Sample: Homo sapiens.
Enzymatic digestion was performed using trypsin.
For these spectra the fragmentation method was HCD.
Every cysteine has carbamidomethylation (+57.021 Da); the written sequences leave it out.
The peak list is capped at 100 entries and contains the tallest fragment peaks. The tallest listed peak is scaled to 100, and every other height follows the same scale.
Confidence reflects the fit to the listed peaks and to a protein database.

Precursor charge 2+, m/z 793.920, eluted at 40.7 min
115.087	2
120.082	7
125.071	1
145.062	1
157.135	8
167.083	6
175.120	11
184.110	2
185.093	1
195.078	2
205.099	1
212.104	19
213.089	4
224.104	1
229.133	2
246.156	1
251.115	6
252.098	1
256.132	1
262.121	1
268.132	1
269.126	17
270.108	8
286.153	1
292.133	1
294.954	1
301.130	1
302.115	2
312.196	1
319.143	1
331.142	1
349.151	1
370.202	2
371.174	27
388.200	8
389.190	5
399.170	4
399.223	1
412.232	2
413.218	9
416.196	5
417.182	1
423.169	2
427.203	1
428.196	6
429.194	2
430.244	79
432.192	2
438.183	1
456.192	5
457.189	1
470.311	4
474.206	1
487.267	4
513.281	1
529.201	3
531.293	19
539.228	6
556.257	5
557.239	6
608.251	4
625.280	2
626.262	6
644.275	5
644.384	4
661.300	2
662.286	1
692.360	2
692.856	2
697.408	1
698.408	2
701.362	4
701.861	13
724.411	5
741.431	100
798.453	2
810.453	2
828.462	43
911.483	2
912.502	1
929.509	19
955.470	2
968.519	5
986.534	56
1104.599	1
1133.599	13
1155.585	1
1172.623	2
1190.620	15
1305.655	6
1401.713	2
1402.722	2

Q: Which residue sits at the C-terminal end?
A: It is arginine (R).

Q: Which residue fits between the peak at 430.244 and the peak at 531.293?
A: The gap equals 101.049 and corresponds to threonine (T), which has a residue mass of 101.048.

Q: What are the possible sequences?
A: AIPN[+0.9840]GFGTSPLTPSAR
Certainty: 99%

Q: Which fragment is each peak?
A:
120.08,immonium F
157.14,a2
167.08,SP-H2O internal
175.12,y1
185.09,SP internal
205.10,GF internal
213.09,PN[+0.9840] internal
229.13,y2-NH3
246.16,y2
256.13,PSA internal
262.12,GFG internal
270.11,PN[+0.9840]G internal
312.20,PLT internal
412.23,y4-H2O
413.22,y4-NH3
417.18,PN[+0.9840]GF internal
430.24,y4
513.28,y5-H2O
531.29,y5
644.38,y6
692.86,y14-H2O^2+
701.86,y14^2+
724.41,y7-NH3
741.43,y7
810.45,y8-H2O
828.46,y8
929.51,y9
968.52,y10-H2O
986.53,y10
1133.60,y11
1172.62,y12-H2O
1190.62,y12
1305.66,y13
1402.72,y14

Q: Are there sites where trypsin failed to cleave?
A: Missed cleavages: none.

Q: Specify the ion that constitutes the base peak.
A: m/z 741.431 = y7; the last 7 residues (PLTPSAR), charge 1+.